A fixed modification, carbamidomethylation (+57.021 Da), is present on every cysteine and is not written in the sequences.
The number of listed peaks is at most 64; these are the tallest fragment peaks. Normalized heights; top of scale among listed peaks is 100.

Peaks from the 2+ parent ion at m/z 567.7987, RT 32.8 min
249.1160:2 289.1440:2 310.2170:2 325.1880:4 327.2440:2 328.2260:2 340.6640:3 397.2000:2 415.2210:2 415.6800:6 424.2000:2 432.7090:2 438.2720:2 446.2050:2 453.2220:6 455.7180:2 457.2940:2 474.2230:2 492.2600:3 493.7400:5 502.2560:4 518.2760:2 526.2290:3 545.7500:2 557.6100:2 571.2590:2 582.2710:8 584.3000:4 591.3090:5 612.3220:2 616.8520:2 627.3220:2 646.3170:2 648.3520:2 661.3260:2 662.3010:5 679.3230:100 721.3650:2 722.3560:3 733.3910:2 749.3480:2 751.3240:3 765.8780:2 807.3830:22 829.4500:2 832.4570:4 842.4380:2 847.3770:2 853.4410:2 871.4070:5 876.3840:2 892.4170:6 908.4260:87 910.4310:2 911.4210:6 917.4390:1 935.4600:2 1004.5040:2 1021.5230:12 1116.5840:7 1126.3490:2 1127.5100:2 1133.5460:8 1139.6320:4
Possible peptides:
1. IITQPEFMR	firm, 99%
PTMs: none
Monoisotopic mass: 1133.5903 Da
Precursor error: -6.6 ppm
Bonds covered: 7 of 8
Precursor neutral mass: 1133.583 Da
Peptide ends: one end was not made by the enzyme
Order taken from the database: M8-R9
Fragment assignments: 310.2170 b3-H2O; 328.2260 b3; 438.2720 b4-H2O; 446.2050 y7-NH3++; 453.2220 y3; 502.2560 y8-H2O++; 582.2710 y4; 662.3010 y5-NH3; 679.3230 y5; 807.3830 y6; 829.4500 b7; 908.4260 y7; 1004.5040 y8-NH3; 1021.5230 y8

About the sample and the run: In terms of species, the sample is from Flavobacterium johnsoniae. Digestion protease: trypsin. The mass spectrometer used for acquisition was timsTOF Pro.